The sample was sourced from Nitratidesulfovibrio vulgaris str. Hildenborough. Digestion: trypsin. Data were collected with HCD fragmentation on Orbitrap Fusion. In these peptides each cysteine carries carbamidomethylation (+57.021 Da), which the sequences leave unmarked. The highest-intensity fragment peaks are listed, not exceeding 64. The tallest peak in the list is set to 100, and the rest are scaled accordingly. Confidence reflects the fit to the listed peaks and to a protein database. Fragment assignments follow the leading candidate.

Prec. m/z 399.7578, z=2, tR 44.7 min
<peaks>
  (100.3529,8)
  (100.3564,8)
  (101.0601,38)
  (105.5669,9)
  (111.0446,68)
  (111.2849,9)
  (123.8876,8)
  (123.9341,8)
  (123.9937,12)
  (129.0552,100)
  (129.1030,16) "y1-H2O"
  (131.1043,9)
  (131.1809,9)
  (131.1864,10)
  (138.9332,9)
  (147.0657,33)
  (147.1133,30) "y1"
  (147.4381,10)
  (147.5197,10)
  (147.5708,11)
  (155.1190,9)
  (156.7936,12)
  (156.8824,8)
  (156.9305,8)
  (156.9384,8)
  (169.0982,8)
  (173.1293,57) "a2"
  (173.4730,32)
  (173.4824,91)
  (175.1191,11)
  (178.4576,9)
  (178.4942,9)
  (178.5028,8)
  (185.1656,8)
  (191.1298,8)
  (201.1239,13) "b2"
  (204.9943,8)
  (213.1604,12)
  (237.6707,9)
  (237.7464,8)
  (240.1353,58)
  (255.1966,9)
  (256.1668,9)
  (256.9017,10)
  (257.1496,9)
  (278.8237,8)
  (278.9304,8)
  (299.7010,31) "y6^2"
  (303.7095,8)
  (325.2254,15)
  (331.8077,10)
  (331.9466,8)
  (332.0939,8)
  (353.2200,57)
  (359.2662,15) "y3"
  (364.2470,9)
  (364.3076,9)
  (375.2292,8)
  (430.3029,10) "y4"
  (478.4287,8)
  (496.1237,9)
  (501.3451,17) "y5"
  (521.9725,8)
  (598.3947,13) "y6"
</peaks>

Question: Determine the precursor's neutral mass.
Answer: The neutral mass is 797.501 Da, from (m/z − 1.00728) × 2.

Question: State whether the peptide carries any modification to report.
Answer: No reportable modification.

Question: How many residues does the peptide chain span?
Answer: 8 residues.

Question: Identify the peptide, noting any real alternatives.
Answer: LSPAALVK [0.98]